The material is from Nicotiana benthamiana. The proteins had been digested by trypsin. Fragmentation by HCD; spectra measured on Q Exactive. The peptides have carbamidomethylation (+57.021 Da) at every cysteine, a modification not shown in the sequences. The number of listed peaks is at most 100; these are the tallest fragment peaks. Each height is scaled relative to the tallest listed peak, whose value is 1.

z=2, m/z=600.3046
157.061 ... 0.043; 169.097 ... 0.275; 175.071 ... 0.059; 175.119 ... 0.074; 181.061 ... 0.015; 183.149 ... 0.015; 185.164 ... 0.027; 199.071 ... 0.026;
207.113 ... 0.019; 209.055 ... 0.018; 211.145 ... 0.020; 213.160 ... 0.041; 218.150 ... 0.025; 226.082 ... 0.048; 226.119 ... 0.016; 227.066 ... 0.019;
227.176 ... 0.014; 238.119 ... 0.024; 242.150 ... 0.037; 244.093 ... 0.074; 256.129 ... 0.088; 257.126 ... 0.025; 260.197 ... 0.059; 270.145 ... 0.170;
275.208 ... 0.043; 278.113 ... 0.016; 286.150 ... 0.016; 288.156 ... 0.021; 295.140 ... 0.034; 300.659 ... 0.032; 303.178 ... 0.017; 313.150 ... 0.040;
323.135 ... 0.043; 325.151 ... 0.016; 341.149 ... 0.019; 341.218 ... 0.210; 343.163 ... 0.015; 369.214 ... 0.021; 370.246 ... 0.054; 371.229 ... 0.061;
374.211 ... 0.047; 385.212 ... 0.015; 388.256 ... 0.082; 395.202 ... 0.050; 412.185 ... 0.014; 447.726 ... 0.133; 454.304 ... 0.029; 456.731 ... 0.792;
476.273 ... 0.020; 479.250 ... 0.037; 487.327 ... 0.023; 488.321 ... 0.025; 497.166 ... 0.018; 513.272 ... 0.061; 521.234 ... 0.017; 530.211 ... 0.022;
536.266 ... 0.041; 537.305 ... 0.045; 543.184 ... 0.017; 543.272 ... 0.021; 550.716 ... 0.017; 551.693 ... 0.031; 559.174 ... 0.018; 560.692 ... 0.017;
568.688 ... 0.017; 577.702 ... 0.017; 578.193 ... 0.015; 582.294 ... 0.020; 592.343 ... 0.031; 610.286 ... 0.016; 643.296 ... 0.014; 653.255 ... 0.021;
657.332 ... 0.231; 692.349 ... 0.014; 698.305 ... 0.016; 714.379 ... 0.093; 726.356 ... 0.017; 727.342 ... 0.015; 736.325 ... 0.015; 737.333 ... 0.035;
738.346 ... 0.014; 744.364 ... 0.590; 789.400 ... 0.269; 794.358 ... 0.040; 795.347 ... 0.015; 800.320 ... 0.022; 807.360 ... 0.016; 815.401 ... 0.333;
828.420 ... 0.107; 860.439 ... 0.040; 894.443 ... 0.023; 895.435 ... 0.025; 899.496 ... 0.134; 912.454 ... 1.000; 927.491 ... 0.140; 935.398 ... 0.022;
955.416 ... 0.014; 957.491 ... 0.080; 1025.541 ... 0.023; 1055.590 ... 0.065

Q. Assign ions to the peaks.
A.
157.06: b2-18
169.10: int(PA)
175.07: b2
175.12: y1
183.15: int(LP-28)
211.15: int(LP)
238.12: int(PAS-18)
256.13: int(PAS)
270.15: b3-18
286.15: y2-17
288.16: b3
303.18: y2
313.15: int(PASG)
369.21: int(SLPA)
374.21: y3
385.21: b4
447.73: y9-18^2
456.73: y9^2
513.27: y10^2
543.27: b6
582.29: b7-18
657.33: y6
726.36: y7-18
727.34: y7-17
744.36: y7
815.40: y8
894.44: y9-18
895.44: y9-17
912.45: y9
1025.54: y10

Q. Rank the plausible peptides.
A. SSLPASGPEAQR, probability 99%

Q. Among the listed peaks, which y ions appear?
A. y1, y2, y3, y6, y7, y8, y9 and y10.